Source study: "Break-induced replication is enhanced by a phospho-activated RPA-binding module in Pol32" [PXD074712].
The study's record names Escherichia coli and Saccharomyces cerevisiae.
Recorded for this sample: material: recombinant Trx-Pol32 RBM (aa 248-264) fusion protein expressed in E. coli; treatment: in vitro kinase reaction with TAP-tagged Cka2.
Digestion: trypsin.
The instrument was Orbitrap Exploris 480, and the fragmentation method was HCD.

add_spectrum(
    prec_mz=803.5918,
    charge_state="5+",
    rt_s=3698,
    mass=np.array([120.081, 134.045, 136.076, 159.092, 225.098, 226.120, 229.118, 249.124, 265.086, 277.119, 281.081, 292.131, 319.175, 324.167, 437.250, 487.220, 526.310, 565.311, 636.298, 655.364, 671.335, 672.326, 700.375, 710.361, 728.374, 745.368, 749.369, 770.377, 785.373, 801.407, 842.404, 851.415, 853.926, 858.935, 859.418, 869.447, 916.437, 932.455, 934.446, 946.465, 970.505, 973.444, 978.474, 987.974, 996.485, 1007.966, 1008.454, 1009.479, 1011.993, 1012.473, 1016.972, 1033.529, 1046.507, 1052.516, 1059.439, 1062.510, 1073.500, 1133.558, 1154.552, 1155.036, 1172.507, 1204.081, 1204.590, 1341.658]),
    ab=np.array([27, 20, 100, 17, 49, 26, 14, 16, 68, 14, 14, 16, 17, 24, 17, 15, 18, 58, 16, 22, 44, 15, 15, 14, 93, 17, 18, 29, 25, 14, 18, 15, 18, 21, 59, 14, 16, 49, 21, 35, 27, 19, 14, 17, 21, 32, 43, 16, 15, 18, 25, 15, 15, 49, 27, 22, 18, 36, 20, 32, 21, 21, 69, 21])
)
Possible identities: {"HSVLGAYMPQWSHIVGQMQFDLFHAYTVDEHTIR": "confident, 99%"}
Molecular formula: C183H265N49O50S2; Calculated mass: 4012.9141 Da; Precursor mass error: +2.1 ppm; Explained intensity: 65%; Bond coverage: 21 of 33; From protein: Bifunctional uridylyltransferase/uridylyl-removing enzyme (glnD, Q8X8Y6); Position in protein: 441-474; Taxon: Escherichia coli
Fragment matches: 136.076 = imm. Y; 728.374 = b7; 1204.590 = y10; 859.418 = b8; 565.311 = b6; 932.455 = y15 2+; 1052.516 = y26 3+; 225.098 = b2; 671.335 = y11 2+; 1133.558 = y9; 946.465 = b17 2+; 770.377 = y6; 120.081 = imm. F; 970.505 = y8; 226.120 = internal PQ; 324.167 = b3; 655.364 = y5; 858.935 = y14 2+; 1204.081 = y20 2+; 996.485 = y16 2+; 1341.658 = y11; 1154.552 = y19 2+; 853.926 = b15 2+; 526.310 = y4; 749.369 = internal PQWSHI; 437.250 = b4; 159.092 = imm. W; 987.974 = y16-NH3 2+; 319.175 = y5-H2O 2+; 292.131 = internal GAY; 700.375 = a7; 1011.993 = b18 2+; 710.361 = b7-H2O; 801.407 = y13 2+; 229.118 = internal DL; 869.447 = y7